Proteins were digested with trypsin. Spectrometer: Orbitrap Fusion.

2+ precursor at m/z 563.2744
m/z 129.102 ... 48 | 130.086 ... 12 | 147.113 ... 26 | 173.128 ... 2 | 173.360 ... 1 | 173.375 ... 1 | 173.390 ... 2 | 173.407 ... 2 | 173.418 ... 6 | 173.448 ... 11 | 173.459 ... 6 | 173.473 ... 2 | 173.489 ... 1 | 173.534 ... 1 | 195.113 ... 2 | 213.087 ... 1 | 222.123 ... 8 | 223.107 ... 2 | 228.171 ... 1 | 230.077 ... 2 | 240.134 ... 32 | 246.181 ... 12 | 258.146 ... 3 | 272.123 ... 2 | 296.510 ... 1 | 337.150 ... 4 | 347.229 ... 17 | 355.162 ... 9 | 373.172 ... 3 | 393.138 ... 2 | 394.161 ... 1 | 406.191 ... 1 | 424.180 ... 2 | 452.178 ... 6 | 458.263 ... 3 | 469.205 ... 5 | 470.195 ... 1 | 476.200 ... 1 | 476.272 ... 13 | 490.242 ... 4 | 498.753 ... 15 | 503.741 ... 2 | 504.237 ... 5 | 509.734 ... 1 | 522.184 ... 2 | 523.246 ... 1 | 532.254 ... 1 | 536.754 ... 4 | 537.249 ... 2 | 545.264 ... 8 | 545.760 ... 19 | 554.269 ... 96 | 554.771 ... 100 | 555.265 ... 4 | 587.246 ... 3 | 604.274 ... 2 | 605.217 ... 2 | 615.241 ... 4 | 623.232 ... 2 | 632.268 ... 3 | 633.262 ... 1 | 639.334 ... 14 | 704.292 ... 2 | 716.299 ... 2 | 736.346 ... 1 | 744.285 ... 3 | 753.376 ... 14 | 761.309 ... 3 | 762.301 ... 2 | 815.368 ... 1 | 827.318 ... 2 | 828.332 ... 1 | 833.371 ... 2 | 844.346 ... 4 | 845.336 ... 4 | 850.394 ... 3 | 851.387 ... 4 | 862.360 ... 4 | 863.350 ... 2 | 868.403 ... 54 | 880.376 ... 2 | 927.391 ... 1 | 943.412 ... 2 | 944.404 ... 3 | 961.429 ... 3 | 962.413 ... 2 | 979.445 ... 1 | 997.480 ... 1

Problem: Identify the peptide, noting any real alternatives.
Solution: {"EKDNYETVK": "99%"}

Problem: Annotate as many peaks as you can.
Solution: y1-H2O = 129.102, y1-NH3 = 130.086, y1 = 147.113, y2-H2O = 228.171, DN internal = 230.077, b2-H2O = 240.134, y2 = 246.181, b2 = 258.146, y3 = 347.229, b3-H2O = 355.162, b3 = 373.172, DNY internal = 393.138, YET internal = 394.161, y4-H2O = 458.263, b4-H2O = 469.205, y4 = 476.272, y8-NH3 2+ = 490.242, y8 2+ = 498.753, DNYE internal = 522.184, prec-H2O 2+ = 554.269, prec-H2O 2+ isotope = 554.771, b5-H2O = 632.268, y5 = 639.334, y6-NH3 = 736.346, y6 = 753.376, b6-H2O = 761.309, b6-NH3 = 762.301, y7-H2O = 850.394, b7-H2O = 862.360, b7-NH3 = 863.350, y7 = 868.403, b7 = 880.376, b8-H2O = 961.429, b8-NH3 = 962.413, b8 = 979.445

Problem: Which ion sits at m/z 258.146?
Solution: The identity of the m/z 258.146 peak is b2: the first 2 residues (EK), charge 1+.

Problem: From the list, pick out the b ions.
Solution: b2, b3, b7 and b8.

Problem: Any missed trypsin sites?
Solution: Cleavage was missed after K2, for a total of 1.

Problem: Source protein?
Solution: Large ribosomal subunit protein bL17 (rplQ, A0A3E2V8I2, Enterocloster citroniae), residues 55 to 63; the same sequence is also encoded elsewhere (other genes: 1).